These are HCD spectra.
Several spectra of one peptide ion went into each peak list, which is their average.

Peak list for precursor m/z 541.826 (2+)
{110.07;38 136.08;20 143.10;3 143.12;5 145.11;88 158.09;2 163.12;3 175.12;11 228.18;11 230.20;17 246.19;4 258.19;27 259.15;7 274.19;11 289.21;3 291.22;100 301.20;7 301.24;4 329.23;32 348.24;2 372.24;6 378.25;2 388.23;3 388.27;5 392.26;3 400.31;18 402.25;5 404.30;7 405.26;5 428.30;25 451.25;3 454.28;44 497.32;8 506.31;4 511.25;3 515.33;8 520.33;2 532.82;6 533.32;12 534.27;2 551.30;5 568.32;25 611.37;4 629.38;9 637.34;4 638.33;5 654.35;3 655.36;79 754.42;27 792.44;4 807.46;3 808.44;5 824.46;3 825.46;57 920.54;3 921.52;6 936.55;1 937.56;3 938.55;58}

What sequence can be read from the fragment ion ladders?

In neutral form, the 2+ precursor at m/z 541.826 has a mass of 1081.637 Da.

y series, C-terminal residue first, counted from water plus a proton (19.018):
y1 291.22: +272.20 = K(+144.10)
y2 454.28: +163.06 = Y
y3 568.32: +114.04 = N
y4 655.36: +87.04 = S
y5 754.42: +99.06 = V
y6 825.46: +71.04 = A
What remains between the final y ion and the whole peptide (MH+)? 257.18 = L/I with the terminal +144.10

b series | from N-terminus | start H+ (1.007):
b1 258.19: +257.18 = L/I with the terminal +144.10
b2 329.23: +71.04 = A
b3 428.30: +99.07 = V
b4 515.33: +87.03 = S
b5 629.38: +114.05 = N
b6 792.44: +163.06 = Y
Remainder from the last b ion to MH+ minus water: 272.19 = K(+144.10)

Spectrum assigned to [iTRAQ4plex]-LAVSNYK[iTRAQ4plex] (calc. 1081.638 Da). The mass differences alone cannot distinguish L from I.

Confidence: confident
Fragment ions:
y1: 291.22
y2: 454.28
y3: 568.32
y4: 655.36
y5: 754.42
y6: 825.46
b1: 258.19
b2: 329.23
b3: 428.30
b4: 515.33
b5: 629.38
b6: 792.44
y1-NH3: 274.19
y3-NH3: 551.30
y4-H2O: 637.34
y4-NH3: 638.33
y6-H2O: 807.46
y6-NH3: 808.44
b4-H2O: 497.32
b5-H2O: 611.37
a1: 230.20
a2: 301.24
a3: 400.31
precursor-H2O²⁺: 532.82
precursor-NH3²⁺: 533.32
immonium Y: 136.08
cleaved tag: 145.11